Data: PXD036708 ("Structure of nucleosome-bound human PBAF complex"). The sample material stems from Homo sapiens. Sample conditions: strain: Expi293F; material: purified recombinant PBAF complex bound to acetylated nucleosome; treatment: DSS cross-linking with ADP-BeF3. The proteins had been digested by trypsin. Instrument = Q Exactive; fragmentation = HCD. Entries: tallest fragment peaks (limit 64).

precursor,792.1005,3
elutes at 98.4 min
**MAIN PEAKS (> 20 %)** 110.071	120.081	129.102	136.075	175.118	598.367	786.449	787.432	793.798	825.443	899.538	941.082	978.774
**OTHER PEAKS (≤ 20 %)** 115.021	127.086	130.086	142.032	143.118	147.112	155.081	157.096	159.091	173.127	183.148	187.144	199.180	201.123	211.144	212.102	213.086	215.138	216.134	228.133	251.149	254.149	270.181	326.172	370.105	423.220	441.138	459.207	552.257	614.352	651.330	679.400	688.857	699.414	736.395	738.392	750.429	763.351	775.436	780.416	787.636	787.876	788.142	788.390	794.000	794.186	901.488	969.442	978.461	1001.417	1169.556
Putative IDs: {"(+43.01)-LLSKEPNPPIDEVISTPGVVAR": "35%"}
Neutral mass: 2373.280 Da
Interpreted peaks:
ion	m/z
y8	786.449
a1	129.102
y6	598.367
y9	899.538
b7	825.443
y1	175.118
b1	157.096
y7	699.414
b13^2+	738.392
y15^2+	775.436
b12^2+	688.857
b2	270.181
b5	614.352
internal PGV	254.149
internal PID	326.172